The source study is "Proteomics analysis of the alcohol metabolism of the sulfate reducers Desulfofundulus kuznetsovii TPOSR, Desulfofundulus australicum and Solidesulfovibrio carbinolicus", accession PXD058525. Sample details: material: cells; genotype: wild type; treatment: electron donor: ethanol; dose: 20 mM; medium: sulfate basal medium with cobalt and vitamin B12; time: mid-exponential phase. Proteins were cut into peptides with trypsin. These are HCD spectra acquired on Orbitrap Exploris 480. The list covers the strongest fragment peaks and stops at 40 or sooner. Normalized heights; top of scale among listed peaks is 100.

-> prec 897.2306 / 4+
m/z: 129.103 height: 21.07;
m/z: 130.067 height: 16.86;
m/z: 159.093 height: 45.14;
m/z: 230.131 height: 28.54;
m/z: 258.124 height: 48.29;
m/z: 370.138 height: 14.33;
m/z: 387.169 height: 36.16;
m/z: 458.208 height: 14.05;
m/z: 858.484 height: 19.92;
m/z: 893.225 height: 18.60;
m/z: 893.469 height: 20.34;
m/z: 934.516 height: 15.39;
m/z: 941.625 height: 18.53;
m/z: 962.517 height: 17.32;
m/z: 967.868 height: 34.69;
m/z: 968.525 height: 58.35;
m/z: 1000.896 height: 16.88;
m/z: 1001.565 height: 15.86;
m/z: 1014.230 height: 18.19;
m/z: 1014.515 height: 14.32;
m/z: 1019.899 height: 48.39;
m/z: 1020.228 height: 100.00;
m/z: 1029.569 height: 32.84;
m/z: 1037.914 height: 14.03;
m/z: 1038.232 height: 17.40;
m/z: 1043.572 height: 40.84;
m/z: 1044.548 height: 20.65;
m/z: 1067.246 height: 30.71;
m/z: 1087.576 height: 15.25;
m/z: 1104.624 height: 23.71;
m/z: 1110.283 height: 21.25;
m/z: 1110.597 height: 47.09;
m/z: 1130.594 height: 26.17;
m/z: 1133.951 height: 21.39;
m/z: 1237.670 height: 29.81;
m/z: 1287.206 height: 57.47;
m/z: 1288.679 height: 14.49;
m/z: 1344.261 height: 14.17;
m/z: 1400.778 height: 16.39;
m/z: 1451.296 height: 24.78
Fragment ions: y8 = 941.63; y18^2 = 1029.57; y20^2 = 1130.59; y22^2 = 1237.67; y23^2 = 1287.21; y23^3 = 858.48; y25^2 = 1400.78; y26^2 = 1451.30; y26^3 = 967.87; y27^3 = 1000.90; y28^3 = 1019.90; y29^3 = 1043.57; y30^3 = 1067.25; y31^3 = 1110.28; y32^3 = 1133.95; b2 = 258.12; b3 = 387.17; b4 = 458.21; b29^3 = 1014.52; a2 = 230.13; imm. W = 159.09; y28^3+i = 1020.23
Sequence: WAEAAGVTNIVTLSDHRDAAFGQAYGLLIKELR
Reliability: fairly high
Other possibilities: none found
Modifications: none | Formula: C161H253N45O48 | Calculated monoisotopic mass: 3584.8740 Da | Precursor mass error: +5.4 ppm | Backbone bonds with an ion: 14 of 32 | Source protein: Thiol peroxidase (C3Y92_17905, A0A4P6HS53) | Residues: 98-130 | Precursor neutral mass: 3584.893 Da